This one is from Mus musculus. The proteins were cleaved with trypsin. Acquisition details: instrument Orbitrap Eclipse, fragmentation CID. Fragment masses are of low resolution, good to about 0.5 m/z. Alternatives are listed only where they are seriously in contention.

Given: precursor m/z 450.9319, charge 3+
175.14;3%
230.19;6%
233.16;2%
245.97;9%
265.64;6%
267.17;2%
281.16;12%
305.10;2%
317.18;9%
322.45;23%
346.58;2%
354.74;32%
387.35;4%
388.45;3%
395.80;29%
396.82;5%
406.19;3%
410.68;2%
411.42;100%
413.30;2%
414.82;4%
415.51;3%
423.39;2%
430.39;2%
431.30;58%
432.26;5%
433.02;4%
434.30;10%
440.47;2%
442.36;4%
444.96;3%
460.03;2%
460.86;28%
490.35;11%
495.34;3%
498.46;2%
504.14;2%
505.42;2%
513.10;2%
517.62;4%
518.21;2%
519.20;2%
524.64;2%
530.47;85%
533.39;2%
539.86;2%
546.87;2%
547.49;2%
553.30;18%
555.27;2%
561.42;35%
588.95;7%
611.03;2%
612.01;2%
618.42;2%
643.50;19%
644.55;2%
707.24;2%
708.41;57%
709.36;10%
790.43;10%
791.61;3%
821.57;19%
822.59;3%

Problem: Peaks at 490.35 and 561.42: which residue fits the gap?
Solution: The gap is 71.07, which matches alanine (A), residue mass 71.04.

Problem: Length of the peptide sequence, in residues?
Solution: It contains 10 residues.

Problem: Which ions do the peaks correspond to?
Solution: y1 at 175.14; y2 or b2++ at 245.97; y5++ at 265.64; y3 at 317.18; y6++ at 322.45; b4++ at 354.74; y7++ at 395.80; b5++ at 411.42; y4 at 431.30; y4 M+1 at 432.26; b6++ at 460.86; b2 at 490.35; y5 at 530.47; a3 at 533.39; b8++ at 553.30; b3 at 561.42; b9++ at 588.95; y6 at 643.50; y6 M+1 at 644.55; b4 at 708.41; b4 M+1 at 709.36; y7 at 790.43; y7 M+1 at 791.61; b5 at 821.57; b5 M+1 at 822.59

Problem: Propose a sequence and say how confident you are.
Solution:
  [TMTpro]-QGAFLVNAAR (confidence 99%)

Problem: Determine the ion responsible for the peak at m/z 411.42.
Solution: The ion b5++ accounts for m/z 411.42: the first 5 residues (QGAFL), charge 2+.

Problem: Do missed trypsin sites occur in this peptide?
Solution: Count: 0.